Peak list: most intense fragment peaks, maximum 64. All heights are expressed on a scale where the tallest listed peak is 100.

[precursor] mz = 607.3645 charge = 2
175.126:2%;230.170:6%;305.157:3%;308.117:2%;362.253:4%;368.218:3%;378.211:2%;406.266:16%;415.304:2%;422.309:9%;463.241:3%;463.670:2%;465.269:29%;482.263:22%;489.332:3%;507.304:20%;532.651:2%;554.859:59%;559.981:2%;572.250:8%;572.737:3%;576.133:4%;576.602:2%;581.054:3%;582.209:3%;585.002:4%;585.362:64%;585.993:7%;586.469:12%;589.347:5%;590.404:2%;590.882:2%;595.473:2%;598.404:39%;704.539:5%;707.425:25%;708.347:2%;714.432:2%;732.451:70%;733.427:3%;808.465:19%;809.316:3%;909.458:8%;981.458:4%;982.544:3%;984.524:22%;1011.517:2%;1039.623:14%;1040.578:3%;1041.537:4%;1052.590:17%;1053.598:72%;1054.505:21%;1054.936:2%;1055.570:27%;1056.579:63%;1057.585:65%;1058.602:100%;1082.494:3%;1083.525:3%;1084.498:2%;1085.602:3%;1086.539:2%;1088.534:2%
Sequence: [+304.2071]-TTPQPPIR
Conf.: strong, 90%
Formula: C48[13C]7H93N13[15N]2O15
Calculated monoisotopic mass: 1212.7151 Da
Precursor error: -0.5 ppm
Intensity explained: 11%
Bond coverage: 3 of 7
From protein: ATP-dependent Clp protease ATP-binding subunit ClpA (KY5_6969c, A0A291QKD4)
Residues: 7-14
Organism: Streptomyces formicae
Peak annotations:
mz,ion
175.126,y1
406.266,b1
507.304,b2
707.425,y6
714.432,b4-18
808.465,y7
1039.623,b7

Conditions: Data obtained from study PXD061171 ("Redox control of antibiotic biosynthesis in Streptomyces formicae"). The sample was prepared from Streptomyces formicae. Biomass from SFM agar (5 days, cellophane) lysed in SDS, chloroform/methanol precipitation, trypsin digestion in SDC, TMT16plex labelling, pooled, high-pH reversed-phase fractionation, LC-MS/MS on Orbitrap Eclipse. The peptides result from digestion with trypsin. The mass spectrometer used was Orbitrap Eclipse, with CID as the fragmentation method.